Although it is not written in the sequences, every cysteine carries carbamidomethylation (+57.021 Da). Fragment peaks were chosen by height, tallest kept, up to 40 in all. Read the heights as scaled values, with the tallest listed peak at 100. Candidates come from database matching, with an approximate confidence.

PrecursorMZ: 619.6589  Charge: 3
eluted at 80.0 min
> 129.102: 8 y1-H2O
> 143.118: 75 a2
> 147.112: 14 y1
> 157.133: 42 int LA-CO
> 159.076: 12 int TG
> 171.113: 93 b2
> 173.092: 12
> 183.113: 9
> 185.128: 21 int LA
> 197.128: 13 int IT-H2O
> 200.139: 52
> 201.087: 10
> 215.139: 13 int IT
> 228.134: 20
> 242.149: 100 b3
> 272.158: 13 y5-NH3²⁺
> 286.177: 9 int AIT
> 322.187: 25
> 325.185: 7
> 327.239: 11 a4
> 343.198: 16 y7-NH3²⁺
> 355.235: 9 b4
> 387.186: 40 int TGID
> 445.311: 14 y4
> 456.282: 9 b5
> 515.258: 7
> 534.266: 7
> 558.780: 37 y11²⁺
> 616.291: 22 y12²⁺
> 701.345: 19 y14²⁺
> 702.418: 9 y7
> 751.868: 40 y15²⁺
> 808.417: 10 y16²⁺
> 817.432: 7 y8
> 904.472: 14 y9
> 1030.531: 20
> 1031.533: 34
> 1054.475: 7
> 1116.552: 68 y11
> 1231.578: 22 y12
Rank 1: GLAITGIDPDSDAADKGIK 0.99
Modifications: none
Elemental formula: C79H133N21O30
Monoisotopic mass: 1855.9527 Da
Backbone bonds with an ion: 11 of 18
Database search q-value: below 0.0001

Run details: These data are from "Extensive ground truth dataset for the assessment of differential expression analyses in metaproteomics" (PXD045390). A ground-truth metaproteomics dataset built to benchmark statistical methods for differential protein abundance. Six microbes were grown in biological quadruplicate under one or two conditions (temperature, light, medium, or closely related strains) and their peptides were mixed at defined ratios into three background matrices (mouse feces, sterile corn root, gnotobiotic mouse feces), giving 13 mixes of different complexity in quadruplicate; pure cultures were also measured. Proteolysis: trypsin. Instrument used: Orbitrap Exploris 480. Fragmentation used: HCD.